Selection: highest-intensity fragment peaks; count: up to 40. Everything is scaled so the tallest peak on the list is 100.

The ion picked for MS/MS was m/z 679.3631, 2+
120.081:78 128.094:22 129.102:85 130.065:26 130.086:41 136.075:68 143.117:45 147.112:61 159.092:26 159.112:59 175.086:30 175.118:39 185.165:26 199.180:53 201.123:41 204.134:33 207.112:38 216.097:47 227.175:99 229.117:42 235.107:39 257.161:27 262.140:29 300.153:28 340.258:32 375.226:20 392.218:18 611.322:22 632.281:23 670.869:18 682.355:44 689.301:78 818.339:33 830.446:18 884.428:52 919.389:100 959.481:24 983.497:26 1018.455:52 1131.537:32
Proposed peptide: LLLVTEGPEGC(+71.04)R
Match probability: 70%
Also possible: none close
Neutral mass: 1356.712 Da
Fragment annotation:
y8 919.389
b2 227.175
y6 689.301
a2 199.180
y9 1018.455
y1 175.118
y7 818.339
b3 340.258
y10 1131.537
y5 632.281

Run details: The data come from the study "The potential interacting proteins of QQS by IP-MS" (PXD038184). The biological source of the sample is Arabidopsis thaliana. Sample conditions: material: anthers; time: flower stage 12-15; extract: immunoprecipitate. Cleaved with trypsin. Precursors were fragmented using HCD; instrument: LTQ.